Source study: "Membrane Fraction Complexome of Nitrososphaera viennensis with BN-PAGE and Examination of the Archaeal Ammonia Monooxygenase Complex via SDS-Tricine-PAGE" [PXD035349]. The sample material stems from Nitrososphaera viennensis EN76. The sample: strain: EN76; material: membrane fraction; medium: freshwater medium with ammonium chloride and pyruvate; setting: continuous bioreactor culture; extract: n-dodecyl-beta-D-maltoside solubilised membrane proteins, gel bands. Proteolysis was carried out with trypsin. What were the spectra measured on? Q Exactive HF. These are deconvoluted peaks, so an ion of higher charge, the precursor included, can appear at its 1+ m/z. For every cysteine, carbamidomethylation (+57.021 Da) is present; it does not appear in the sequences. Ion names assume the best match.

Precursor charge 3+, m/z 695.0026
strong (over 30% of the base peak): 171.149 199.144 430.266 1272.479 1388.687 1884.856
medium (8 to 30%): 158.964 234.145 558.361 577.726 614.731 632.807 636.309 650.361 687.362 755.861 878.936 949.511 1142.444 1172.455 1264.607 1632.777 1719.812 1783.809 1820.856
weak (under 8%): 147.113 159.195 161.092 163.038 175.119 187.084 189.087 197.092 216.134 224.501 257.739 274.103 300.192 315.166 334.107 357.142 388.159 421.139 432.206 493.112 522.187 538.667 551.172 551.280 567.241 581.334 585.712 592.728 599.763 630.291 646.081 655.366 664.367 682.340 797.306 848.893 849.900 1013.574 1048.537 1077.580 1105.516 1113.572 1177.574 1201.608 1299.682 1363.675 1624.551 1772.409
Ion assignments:
147.113 y1
234.145 y2
430.266 y4
558.361 y5
1048.537 y9
1177.574 y10
1264.607 y11
632.807 y11 2+
1363.675 y12
682.340 y12 2+
755.861 y13 2+
848.893 y15 2+
1783.809 y16
1884.856 y17
199.144 b2
300.192 b3
216.134 y2-H2O
1113.572 y10-CH4SO
1299.682 y12-CH4SO
1632.777 y15-CH4SO
1719.812 y16-CH4SO
1820.856 y17-CH4SO
171.149 a2
274.103 internal SGE
334.107 internal GEM(ox)
421.139 internal SGEM(ox)
Suggested sequence: VVTSGEM(ox)VSEDEM(ox)VKPVSK, probability 99%
Bond coverage: 12 of 18; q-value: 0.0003; Residues the ladder does not order: G5-E6, D11-V14, P16-V17